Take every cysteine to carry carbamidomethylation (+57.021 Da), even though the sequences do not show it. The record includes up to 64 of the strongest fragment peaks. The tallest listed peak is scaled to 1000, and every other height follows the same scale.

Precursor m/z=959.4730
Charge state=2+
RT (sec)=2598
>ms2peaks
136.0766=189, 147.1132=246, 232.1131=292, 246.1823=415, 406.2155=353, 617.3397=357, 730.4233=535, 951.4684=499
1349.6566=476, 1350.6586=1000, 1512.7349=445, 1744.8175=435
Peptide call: FREAIIGTMSNEYCVK (confidence 90%)
Modifications: only the fixed ones; Monoisotopic mass: 1916.9125 Da; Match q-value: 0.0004; Protein: PH domain-containing protein DDB_G0275795 (DDB_G0275795, Q1ZXL0); Position in protein: 730-745; Observed mass: 1916.931 Da; Stretches of unproven order: F1-I5, G7-E12
Explained peaks: 136.08 [immonium Y], 147.11 [y1], 246.18 [y2], 406.22 [y3], 617.34 [b5], 730.42 [b6], 1349.66 [b12], 1512.73 [b13]

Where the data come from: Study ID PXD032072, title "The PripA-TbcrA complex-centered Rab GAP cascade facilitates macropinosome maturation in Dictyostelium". In terms of species, the sample is from Dictyostelium discoideum. The study identifies the PripA-TbcrA complex acting as a Rab GAP cascade during macropinosome maturation in Dictyostelium. Proteins bound to PripA-GFP were pulled down with anti-GFP beads, separated by SDS-PAGE, and each lane was cut into three slices for LC-MS/MS. Proteolysis was carried out with trypsin. Instrument = Q Exactive; fragmentation = HCD.